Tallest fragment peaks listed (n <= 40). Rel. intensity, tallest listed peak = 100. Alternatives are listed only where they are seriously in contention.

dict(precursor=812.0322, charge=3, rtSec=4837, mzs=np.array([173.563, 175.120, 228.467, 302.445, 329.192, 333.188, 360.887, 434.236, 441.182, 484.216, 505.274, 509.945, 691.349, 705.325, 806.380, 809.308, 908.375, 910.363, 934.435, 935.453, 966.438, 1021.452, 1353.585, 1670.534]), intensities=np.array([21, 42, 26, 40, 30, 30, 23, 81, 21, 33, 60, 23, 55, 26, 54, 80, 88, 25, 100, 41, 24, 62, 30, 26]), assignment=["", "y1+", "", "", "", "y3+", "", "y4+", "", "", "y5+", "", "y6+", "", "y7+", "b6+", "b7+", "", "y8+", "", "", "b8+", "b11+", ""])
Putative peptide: HYYESEVLAM(+15.99)NFQDWATASR
Certainty: very high
Error: +2.1 ppm; Explained intensity: 66%; Source protein: Corticosteroid-binding globulin (SERPINA6, P08185); Protein positions: 149-168

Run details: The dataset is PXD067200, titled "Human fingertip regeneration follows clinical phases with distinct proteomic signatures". Organism(s): Homo sapiens. Sample conditions: material: wound fluid; clinical group: fingertip amputation wound; treatment: silicone finger cap. The peptides come from proteins digested with trypsin. The measurements were made on Q Exactive HF.